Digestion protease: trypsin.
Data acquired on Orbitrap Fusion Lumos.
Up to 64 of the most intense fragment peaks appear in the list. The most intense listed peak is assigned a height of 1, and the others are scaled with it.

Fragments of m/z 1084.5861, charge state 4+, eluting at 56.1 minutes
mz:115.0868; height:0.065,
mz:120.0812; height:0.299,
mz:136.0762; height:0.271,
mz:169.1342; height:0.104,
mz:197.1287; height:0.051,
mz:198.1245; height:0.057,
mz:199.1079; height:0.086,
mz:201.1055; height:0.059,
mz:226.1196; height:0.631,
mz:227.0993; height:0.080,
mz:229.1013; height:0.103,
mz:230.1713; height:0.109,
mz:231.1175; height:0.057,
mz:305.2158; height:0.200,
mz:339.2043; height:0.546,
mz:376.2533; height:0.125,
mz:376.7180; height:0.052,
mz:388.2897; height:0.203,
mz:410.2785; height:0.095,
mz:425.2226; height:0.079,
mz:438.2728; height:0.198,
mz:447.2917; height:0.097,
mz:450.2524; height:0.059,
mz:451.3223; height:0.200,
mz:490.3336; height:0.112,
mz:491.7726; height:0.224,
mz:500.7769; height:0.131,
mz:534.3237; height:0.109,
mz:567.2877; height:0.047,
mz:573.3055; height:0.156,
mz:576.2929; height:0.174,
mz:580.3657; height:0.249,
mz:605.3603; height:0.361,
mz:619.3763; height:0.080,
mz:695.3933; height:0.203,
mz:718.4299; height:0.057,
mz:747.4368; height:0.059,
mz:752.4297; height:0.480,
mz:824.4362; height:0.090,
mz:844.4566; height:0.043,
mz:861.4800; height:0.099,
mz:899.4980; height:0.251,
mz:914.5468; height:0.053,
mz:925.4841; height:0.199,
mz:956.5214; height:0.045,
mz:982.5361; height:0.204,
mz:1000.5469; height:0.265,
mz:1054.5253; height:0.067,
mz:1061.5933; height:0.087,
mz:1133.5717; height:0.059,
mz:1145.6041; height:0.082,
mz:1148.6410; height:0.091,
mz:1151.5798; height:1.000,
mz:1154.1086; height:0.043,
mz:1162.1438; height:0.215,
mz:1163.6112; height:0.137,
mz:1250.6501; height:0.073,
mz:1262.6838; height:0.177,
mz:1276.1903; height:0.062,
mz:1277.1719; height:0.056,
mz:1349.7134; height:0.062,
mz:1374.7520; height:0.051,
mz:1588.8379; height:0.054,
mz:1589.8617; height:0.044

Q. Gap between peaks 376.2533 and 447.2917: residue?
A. The match is alanine (A): gap 71.0384, residue mass 71.0371.

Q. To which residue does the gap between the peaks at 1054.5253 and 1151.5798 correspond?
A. The match is proline (P): gap 97.0545, residue mass 97.0528.

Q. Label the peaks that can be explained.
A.
Imm-F 120.0812
Imm-Y 136.0762
internal PV-CO 169.1342
internal PV 197.1287
internal PQ-CO 198.1245
internal PM-CO 201.1055
internal PQ 226.1196
internal PM 229.1013
tag ion 305.2158
internal PQL 339.2043
b1 376.2533
internal PMPV 425.2226
internal VPQL 438.2728
b2 447.2917
y1 451.3223
internal GK[TMTpro] 490.3336
b3 534.3237
y7-H2O²⁺ 567.2877
y7²⁺ 576.2929
y2 580.3657
b4 605.3603
internal EGK[TMTpro] 619.3763
y3 695.3933
internal GK[TMTpro]PM 718.4299
internal QEGK[TMTpro] 747.4368
b5 752.4297
y4 824.4362
y12²⁺ 844.4566
b6 899.4980
y5 925.4841
b7-H2O 982.5361
b7 1000.5469
y6 1054.5253
y7-H2O 1133.5717
b8-H2O 1145.6041
y7 1151.5798
b16²⁺ 1162.1438
b8 1163.6112
y8 1250.6501
b9 1262.6838
b18²⁺ 1276.1903
b10 1349.7134
y11 1588.8379

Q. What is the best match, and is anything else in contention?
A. [TMTpro]-AASAFFTYVSLNQEGK[TMTpro]PMPVPQLVPETEDEK[TMTpro] (prob. 99%)

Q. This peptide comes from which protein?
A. Cytosolic acyl coenzyme A thioester hydrolase (Acot7, Q91V12), residues 326 to 356.